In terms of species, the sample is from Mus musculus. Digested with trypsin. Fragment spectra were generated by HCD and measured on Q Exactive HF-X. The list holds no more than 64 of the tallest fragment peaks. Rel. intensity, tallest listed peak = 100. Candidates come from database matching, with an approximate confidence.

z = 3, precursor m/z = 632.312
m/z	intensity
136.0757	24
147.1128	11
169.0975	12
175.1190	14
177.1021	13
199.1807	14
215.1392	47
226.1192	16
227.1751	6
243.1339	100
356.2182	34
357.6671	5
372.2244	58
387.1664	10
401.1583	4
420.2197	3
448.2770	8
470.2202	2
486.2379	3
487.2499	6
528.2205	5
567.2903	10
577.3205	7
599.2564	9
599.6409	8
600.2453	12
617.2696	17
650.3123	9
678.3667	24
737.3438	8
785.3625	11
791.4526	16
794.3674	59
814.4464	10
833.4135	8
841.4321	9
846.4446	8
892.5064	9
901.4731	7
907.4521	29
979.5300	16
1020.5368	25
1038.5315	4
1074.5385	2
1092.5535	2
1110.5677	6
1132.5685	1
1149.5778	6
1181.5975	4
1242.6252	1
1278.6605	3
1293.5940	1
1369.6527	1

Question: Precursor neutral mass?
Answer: By the relation M = (m/z − 1.00728) × 3, M is 1893.914 Da.

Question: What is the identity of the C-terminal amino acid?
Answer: It is lysine (K).

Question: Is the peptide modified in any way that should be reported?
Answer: No modifications to list.

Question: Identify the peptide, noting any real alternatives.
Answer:
#1 QMASQAPAMSTLTESTLK - confident

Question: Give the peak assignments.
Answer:
* 678.37 = y6
* 617.27 = b6
* 791.45 = y7
* 979.53 = y9
* 600.25 = b6-17
* 785.36 = b8
* 147.11 = y1
* 387.17 = internal PAMS
* 599.26 = b6-18
* 892.51 = y8
* 448.28 = y4
* 577.32 = y5
* 1110.57 = y10
* 528.22 = b5-18
* 1181.60 = y11
* 1278.66 = y12
* 1092.55 = y10-18
Likely interfering peptide: IELLGSYDPQK (2+), giving b2 243.13, b3 356.22, y3 372.22, y4 487.25, y5 650.31, y6 737.34, y7 794.37, y8 907.45, y9 1020.54, y10 1149.58